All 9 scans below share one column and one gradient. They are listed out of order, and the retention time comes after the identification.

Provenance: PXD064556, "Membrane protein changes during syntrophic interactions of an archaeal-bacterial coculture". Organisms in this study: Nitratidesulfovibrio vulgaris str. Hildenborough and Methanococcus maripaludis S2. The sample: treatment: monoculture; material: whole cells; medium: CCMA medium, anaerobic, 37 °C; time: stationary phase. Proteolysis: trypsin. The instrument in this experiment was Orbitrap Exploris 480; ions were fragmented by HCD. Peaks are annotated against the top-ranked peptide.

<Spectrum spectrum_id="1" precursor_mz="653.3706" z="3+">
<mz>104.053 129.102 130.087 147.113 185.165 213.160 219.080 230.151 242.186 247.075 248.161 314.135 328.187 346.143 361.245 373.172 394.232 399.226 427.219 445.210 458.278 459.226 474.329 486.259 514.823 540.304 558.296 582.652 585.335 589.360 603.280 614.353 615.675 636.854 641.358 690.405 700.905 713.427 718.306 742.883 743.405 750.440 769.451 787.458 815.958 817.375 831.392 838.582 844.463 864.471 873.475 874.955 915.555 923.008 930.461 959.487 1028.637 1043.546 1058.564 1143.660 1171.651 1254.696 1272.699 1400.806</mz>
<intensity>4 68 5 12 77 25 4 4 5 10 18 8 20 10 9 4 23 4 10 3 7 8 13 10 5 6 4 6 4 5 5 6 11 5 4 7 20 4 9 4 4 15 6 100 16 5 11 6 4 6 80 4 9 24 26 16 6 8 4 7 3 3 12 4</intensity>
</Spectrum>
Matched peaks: 147.11 (y(1) +K); 248.16 (y(2) +T); 361.25 (y(3) +L); 474.33 (y(4) +I); 589.36 (y(5) +D); 690.41 (y(6) +T); 787.46 (y(7) +P); 394.23 (y(7)^2); 915.56 (y(8) +K); 458.28 (y(8)^2); 1028.64 (y(9) +L); 514.82 (y(9)^2); 1143.66 (y(10) +D); 1272.70 (y(11) +E); 636.85 (y(11)^2); 1400.81 (y(12) +K); 700.91 (y(12)^2); 750.44 (y(13)^2 +V); 815.96 (y(14)^2 +M); 873.48 (y(15)^2 +D); 582.65 (y(15)^3); 923.01 (y(16)^2 +V); 615.68 (y(16)^3); 213.16 (b(2) +IV); 328.19 (b(3) +D); 459.23 (b(4) +M); 558.30 (b(5) +V); 930.46 (b(8) +KED); 1043.55 (b(9) +L); 1171.65 (b(10) +K); 742.88 (b(13)^2 +PTD); 129.10 (y(1)-18); 130.09 (y(1)-17); 230.15 (y(2)-18); 769.45 (y(7)-18); 1254.70 (y(11)-18); 864.47 (y(15)-18^2); 185.17 (a(2)); 219.08 (int DM-28); 242.19 (int LK); 247.08 (int DM); 314.14 (int PTD); 346.14 (int VDM); 373.17 (int KED); 427.22 (int PTDI); 445.21 (int VDMV); 486.26 (int KEDL); 540.30 (int PTDIL); 104.05 (immonium M)
Best hit: IVDMVKEDLKPTDILTK [99%]
Eluted at 27.8 min

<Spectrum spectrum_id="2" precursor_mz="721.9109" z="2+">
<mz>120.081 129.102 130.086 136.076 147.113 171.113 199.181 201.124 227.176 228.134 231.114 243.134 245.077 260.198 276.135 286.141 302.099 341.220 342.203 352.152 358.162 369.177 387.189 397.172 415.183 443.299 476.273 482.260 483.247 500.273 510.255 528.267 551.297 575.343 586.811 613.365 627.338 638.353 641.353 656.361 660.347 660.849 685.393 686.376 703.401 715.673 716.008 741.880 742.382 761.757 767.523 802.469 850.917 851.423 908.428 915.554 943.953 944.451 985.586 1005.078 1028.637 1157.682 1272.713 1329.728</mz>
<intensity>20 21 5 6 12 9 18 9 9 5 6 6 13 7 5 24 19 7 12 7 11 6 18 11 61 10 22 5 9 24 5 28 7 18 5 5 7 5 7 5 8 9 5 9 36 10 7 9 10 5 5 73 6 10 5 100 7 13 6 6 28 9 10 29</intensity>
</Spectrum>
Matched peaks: 147.11 (y(1) +K); 260.20 (y(2) +L); 476.27 (y(4) +SE); 575.34 (y(5) +V); 703.40 (y(6) +Q); 802.47 (y(7) +V); 915.55 (y(8) +I); 1028.64 (y(9) +I); 1157.68 (y(10) +E); 1272.71 (y(11) +D); 1329.73 (y(12) +G); 171.11 (b(2) +IG); 286.14 (b(3) +D); 415.18 (b(4) +E); 528.27 (b(5) +I); 641.35 (b(6) +I); 129.10 (y(1)-18); 130.09 (y(1)-17); 685.39 (y(6)-18); 686.38 (y(6)-17); 656.36 (y(12)-18^2); 397.17 (b(4)-18); 510.26 (b(5)-18); 387.19 (a(4)); 500.27 (a(5)); 199.18 (int II-28); 227.18 (int II); 228.13 (int VQ); 243.13 (int EI); 245.08 (int DE); 302.10 (int GDE); 341.22 (int IVQ); 358.16 (int DEI)
Best hit: IGDEIIVQVSELK [99%]
Eluted at 35.0 min

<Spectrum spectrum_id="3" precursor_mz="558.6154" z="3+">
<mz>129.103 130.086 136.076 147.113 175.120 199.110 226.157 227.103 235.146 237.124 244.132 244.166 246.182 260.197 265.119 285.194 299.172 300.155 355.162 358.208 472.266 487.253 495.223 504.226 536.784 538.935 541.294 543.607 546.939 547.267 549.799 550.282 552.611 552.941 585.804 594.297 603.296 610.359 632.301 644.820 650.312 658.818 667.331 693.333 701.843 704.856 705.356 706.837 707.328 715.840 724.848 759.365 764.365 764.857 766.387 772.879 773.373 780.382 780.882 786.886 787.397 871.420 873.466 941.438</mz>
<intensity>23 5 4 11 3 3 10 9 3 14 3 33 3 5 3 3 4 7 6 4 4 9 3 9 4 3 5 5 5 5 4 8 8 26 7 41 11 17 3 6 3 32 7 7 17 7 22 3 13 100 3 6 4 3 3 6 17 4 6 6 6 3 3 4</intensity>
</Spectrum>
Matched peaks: 147.11 (y(1) +K); 244.17 (y(2) +P); 358.21 (y(3) +N); 487.25 (y(4) +E); 244.13 (y(4)^2); 585.80 (y(10)^2); 759.37 (y(13)^2 +SME); 504.23 (b(4)); 603.30 (b(5) +V); 472.27 (b(8)^2 +IAR); 536.78 (b(9)^2 +E); 594.30 (b(10)^2 +D); 658.82 (b(11)^2 +E); 715.84 (b(12)^2 +N); 764.37 (b(13)^2 +P); 129.10 (y(1)-18); 130.09 (y(1)-17); 226.16 (y(2)-18); 941.44 (y(8)-17); 650.31 (b(11)-17^2); 706.84 (b(12)-18^2); 707.33 (b(12)-17^2); 552.61 (p-18^3); 552.94 (p-17^3)
Best hit: RSMEVIAREDENPK [98%]
Eluted at 11.1 min

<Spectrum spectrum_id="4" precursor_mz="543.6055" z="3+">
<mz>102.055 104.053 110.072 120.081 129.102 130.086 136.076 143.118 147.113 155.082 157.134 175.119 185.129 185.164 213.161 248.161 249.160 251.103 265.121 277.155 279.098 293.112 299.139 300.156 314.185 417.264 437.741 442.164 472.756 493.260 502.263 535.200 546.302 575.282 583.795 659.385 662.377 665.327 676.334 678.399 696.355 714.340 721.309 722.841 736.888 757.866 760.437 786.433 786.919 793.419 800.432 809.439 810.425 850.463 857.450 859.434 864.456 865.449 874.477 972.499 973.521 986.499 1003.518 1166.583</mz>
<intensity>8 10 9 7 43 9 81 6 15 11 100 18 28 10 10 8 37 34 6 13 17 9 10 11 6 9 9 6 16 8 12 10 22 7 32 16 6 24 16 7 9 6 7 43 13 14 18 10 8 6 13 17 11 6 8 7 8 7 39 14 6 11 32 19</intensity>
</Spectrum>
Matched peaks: 175.12 (y(1) +R); 546.30 (y(4) +ENK); 659.39 (y(5) +I); 760.44 (y(6) +T); 874.48 (y(7) +N); 437.74 (y(7)^2); 1003.52 (y(8) +E); 502.26 (y(8)^2); 1166.58 (y(9) +Y); 583.80 (y(9)^2); 665.33 (y(10)^2 +Y); 722.84 (y(11)^2 +D); 185.13 (b(2) +AL); 300.16 (b(3) +D); 857.45 (y(7)-17); 986.50 (y(8)-17); 493.26 (y(8)-18^2); 575.28 (y(9)-17^2); 157.13 (a(2)); 251.10 (int DY-28); 265.12 (int YE-28); 279.10 (int DY); 293.11 (int YE); 442.16 (int DYY); 102.06 (immonium E); 136.08 (immonium Y)
Best hit: ALDYYENTIENKR [99%]
Eluted at 21.4 min

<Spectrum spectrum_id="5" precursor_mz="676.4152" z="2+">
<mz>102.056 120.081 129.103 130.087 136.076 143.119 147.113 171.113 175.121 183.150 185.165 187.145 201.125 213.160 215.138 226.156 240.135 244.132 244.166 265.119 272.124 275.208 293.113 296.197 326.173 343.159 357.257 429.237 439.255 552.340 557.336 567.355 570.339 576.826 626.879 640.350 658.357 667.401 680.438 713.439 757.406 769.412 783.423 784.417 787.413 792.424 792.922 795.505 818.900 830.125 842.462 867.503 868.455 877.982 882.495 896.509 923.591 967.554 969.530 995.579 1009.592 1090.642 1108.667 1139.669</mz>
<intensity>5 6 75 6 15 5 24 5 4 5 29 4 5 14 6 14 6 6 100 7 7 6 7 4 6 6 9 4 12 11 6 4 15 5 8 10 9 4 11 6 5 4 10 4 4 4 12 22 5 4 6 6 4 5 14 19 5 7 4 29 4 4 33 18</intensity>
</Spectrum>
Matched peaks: 147.11 (y(1) +K); 244.17 (y(2) +P); 795.51 (y(7)); 923.59 (y(8) +K); 1139.67 (y(10) +SE); 570.34 (y(10)^2); 626.88 (y(11)^2 +L); 213.16 (b(2) +VL); 429.24 (b(4) +SE); 557.34 (b(5) +K); 769.41 (b(7) +PD); 882.50 (b(8) +L); 995.58 (b(9) +I); 1108.67 (b(10) +I); 129.10 (y(1)-18); 130.09 (y(1)-17); 226.16 (y(2)-18); 680.44 (y(6)-18); 185.17 (a(2)); 201.13 (int LS); 326.17 (int PDL); 439.26 (int PDLI); 552.34 (int PDLII); 102.06 (immonium E)
Best hit: VLSEKPDLIIPK [99%]
Eluted at 24.0 min

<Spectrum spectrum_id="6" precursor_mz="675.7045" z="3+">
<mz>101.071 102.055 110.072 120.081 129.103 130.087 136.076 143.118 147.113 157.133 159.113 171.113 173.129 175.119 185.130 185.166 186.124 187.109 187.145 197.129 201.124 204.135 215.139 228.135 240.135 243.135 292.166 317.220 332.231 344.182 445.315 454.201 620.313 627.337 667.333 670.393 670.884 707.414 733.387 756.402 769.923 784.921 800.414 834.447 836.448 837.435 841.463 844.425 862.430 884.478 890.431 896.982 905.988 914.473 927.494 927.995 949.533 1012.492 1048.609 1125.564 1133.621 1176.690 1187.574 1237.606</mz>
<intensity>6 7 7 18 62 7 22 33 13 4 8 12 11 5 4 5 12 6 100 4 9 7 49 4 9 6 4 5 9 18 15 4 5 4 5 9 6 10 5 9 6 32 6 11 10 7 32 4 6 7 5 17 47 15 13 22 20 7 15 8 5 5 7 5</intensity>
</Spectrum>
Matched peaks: 147.11 (y(1) +K); 332.23 (y(3) +GK); 445.32 (y(4) +I); 707.41 (y(6) +FD); 836.45 (y(7) +E); 949.53 (y(8) +L); 1048.61 (y(9) +V); 1176.69 (y(10) +K); 670.39 (y(11)^2 +Y); 756.40 (y(13)^2 +GD); 784.92 (y(14)^2 +G); 841.46 (y(15)^2 +L); 905.99 (y(16)^2 +E); 215.14 (b(2) +TL); 344.18 (b(3) +E); 733.39 (b(13)^2); 129.10 (y(1)-18); 130.09 (y(1)-17); 896.98 (y(16)-18^2); 197.13 (b(2)-18); 187.15 (a(2)); 143.12 (int LG-28); 171.11 (int LG); 186.12 (int GK); 228.14 (int LGG); 243.14 (int LE); 292.17 (int YK); 102.06 (immonium E); 120.08 (immonium F); 136.08 (immonium Y)
Best hit: TLELGGDYKVLEFDIGKK [98%]
Eluted at 32.4 min

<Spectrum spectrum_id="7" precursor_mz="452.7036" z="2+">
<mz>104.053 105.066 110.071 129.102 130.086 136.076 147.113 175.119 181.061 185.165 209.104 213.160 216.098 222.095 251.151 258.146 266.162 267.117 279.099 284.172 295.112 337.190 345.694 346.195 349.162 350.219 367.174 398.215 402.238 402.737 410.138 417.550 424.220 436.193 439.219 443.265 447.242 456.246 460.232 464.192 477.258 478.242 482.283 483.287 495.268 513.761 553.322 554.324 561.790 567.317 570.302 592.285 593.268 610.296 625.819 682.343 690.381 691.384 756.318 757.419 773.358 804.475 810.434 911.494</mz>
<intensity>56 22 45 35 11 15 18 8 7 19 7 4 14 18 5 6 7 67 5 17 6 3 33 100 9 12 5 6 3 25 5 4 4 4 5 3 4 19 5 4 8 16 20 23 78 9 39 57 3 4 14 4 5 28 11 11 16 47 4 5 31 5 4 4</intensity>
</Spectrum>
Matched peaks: 147.11 (y(1) +K); 284.17 (y(2) +H); 398.22 (y(3) +N); 495.27 (y(4) +P); 610.30 (y(5) +D); 773.36 (y(6) +Y); 295.11 (b(2) +MY); 410.14 (b(3) +D); 129.10 (y(1)-18); 130.09 (y(1)-17); 266.16 (y(2)-18); 477.26 (y(4)-18); 478.24 (y(4)-17); 592.29 (y(5)-18); 593.27 (y(5)-17); 267.12 (a(2)); 349.16 (int PNH); 464.19 (int DPNH); 104.05 (immonium M); 110.07 (immonium H); 136.08 (immonium Y)
Best hit: MYDPNHK [99%]
Likely also present: SQLDTKDKYEK, 3+, precursor 452.23. Ions: 216.10 (b(2)); 439.22 (y(3)); 567.32 (y(4)); 682.34 (y(5)); 810.43 (y(6))
Eluted at 7.6 min

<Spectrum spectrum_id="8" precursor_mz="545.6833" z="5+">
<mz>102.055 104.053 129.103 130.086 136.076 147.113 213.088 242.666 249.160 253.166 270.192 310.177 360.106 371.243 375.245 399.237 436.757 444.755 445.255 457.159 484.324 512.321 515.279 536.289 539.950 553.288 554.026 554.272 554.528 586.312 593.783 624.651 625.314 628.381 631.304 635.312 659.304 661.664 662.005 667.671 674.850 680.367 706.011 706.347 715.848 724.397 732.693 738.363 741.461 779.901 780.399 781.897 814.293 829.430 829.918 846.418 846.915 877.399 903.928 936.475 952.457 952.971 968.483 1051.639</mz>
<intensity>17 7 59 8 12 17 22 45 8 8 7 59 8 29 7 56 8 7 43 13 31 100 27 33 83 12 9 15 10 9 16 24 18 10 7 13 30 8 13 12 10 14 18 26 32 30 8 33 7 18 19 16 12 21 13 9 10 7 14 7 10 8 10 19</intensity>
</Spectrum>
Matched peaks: 147.11 (y(1) +K); 310.18 (y(2) +Y); 593.78 (y(10)^2); 659.30 (y(11)^2 +M); 715.85 (y(12)^2 +I); 779.90 (y(13)^2 +K); 829.43 (y(14)^2 +V); 553.29 (y(14)^3); 586.31 (y(15)^3 +V); 936.48 (y(16)^2 +D); 624.65 (y(16)^3); 667.67 (y(17)^3 +E); 706.01 (y(18)^3 +D); 738.36 (y(19)^3 +P); 270.19 (b(2) +LR); 399.24 (b(3) +E); 512.32 (b(4) +I); 724.40 (b(6) +PD); 968.48 (b(8) +ED); 129.10 (y(1)-18); 130.09 (y(1)-17); 253.17 (b(2)-17); 371.24 (a(3)); 484.32 (a(4)); 213.09 (int PD); 360.11 (int DED); 457.16 (int PDED); 102.06 (immonium E); 104.05 (immonium M); 136.08 (immonium Y); 706.35 (y(18)^3+i); 780.40 (y(13)^2+i)
Best hit: LREIPDEDVVKIMGHRQPGEDYK [99%]
Eluted at 24.0 min

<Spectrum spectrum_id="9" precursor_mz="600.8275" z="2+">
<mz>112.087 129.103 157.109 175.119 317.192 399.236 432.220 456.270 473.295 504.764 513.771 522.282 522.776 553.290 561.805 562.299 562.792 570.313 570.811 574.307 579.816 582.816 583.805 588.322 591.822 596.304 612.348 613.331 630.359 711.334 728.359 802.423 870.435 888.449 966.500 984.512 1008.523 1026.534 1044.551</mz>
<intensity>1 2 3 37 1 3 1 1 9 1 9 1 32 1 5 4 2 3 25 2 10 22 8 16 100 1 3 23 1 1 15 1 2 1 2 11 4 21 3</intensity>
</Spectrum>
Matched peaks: 175.12 (y(1) +R); 473.30 (y(4) +AAR); 588.32 (y(5) +D); 802.42 (y(7) +VD); 1044.55 (y(9) +LE); 522.78 (y(9)^2); 399.24 (b(3) +RLE); 613.33 (b(5) +VD); 728.36 (b(6) +D); 870.44 (b(8) +AA); 1026.53 (b(9) +R); 513.77 (b(9)^2); 157.11 (y(1)-18); 456.27 (y(4)-17); 570.31 (y(5)-18); 596.30 (b(5)-17); 711.33 (b(6)-17); 1008.52 (b(9)-18); 504.76 (b(9)-18^2); 591.82 (p-18^2); 112.09 (immonium R-17)
Best hit: RLEVDDAARR [99%]
Eluted at 9.0 min